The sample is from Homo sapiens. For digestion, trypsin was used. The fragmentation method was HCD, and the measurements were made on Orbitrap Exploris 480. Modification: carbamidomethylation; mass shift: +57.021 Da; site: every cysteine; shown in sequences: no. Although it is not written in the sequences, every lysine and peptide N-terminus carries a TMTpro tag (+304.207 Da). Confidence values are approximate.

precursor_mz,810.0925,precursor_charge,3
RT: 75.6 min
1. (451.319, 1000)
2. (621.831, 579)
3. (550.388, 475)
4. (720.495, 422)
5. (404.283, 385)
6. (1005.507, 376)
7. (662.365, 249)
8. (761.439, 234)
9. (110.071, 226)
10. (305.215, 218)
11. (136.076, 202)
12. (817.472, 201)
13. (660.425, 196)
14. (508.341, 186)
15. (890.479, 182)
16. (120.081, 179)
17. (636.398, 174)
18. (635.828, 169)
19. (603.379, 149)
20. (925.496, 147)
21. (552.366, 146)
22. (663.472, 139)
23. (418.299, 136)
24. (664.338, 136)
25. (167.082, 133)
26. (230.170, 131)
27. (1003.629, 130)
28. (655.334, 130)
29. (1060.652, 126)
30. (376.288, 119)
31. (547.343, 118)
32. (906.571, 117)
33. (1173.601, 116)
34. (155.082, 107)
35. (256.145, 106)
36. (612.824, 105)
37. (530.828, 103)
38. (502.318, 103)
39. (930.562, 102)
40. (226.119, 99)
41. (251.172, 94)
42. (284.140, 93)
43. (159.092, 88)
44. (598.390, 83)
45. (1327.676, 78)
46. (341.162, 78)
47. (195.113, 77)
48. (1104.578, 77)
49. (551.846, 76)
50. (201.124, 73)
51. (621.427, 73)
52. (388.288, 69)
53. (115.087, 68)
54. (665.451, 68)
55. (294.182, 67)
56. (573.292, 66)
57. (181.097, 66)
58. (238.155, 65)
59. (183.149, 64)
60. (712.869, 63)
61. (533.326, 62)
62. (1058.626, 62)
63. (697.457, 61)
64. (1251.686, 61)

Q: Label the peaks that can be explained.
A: 155.082 (internal PG) | 159.092 (Imm-W) | 256.145 (internal PW-CO) | 284.140 (internal PW) | 305.215 (intact tag) | 341.162 (internal GPW) | 376.288 (a1) | 404.283 (b1) | 451.319 (y1) | 502.318 (y6^2+) | 530.828 (y7^2+) | 533.326 (b2) | 550.388 (y2) | 662.365 (b3) | 663.472 (y3) | 720.495 (y4) | 761.439 (b4) | 890.479 (b5) | 906.571 (y5) | 1003.629 (y6) | 1005.507 (b6) | 1060.652 (y7) | 1104.578 (b7) | 1173.601 (b8-H3PO4) | 1327.676 (b10-H3PO4)

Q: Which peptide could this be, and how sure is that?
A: VEEVEDVS[Phospho]PGPWGLVK
Probability: 0.99
Next best: none found

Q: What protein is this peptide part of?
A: Synemin (SYNM, O15061), residues 770 to 785.